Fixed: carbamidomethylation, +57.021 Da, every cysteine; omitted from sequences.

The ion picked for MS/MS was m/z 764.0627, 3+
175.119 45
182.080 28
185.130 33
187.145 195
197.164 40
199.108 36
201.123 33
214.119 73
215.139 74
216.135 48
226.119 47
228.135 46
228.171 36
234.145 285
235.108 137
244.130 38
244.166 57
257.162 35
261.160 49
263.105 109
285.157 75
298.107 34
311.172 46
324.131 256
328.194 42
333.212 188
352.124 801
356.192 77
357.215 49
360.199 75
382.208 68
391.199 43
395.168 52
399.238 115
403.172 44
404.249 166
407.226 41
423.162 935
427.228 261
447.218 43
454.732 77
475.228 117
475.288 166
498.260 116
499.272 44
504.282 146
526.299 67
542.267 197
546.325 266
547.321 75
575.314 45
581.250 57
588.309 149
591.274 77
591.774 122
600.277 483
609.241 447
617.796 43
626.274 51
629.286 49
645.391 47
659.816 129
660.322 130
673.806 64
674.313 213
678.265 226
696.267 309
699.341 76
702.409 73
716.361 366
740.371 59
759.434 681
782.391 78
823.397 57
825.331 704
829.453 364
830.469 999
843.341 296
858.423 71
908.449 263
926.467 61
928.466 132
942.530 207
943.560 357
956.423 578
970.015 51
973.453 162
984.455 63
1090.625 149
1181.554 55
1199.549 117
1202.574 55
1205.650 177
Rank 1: GDHAWSFLK(carb)DFLAGGVAAAVSK
Reliability: 40%
Could also be: (carb)-GDHAWSFLKDFLAGGVAAAVSK, 25%
Ions assigned, assuming the first:
y2	234.145
y3	333.212
y4	404.249
y5	475.288
y6	546.325
y7	645.391
y8	702.409
y9	759.434
y10	830.469
y11	943.560
y12	1090.625
y13	1205.650
b11++	674.313
b15++	823.397
b17++	908.449
y2-H2O	216.135
y10-NH3++	407.226
b10-H2O++	591.774
internal GGV	214.119
internal GVA	228.135
internal AGGV	285.157
internal DHA	324.131

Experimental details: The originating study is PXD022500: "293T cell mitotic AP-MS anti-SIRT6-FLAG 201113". Species: Homo sapiens. Sample conditions: strain: HEK293T; material: cells; treatment: paclitaxel (mitotic arrest); time: mitosis; medium: DMEM with 10% fetal bovine serum; extract: anti-FLAG immunoprecipitation, in-gel digest. Protease for the digest: trypsin. Fragmentation by HCD; spectra measured on Q Exactive HF.